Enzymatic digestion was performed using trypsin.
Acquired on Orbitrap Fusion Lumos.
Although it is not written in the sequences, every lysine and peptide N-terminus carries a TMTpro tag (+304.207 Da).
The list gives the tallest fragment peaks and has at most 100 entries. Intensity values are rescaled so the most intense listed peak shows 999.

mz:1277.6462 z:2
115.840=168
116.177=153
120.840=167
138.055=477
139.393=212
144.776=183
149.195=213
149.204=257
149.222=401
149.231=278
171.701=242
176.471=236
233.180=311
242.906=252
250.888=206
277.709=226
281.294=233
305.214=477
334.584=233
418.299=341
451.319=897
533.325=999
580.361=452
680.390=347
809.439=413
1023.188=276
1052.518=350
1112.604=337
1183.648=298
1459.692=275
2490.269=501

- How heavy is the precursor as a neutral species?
  2553.278 Da, where the mass equals 2 times (m/z − 1.00728).

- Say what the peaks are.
  451.319 is y1+ +K | 580.361 is y2+ +E | 1112.604 is y8+ | 1183.648 is y9+ +A | 418.299 is b1+ +L | 533.325 is b2+ +D | 680.390 is b3+ +F | 809.439 is b4+ +E | 1052.518 is b6+ +NE | 305.214 is tag ion

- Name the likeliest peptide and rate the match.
  LDFENEM[Oxidation]ATAASSSSLEK
ID confidence: high, 99%

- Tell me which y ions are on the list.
  y1, y2, y8 and y9.

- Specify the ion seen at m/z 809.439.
  m/z 809.439 is identified as b4+, representing the first 4 residues (LDFE), charge 1+.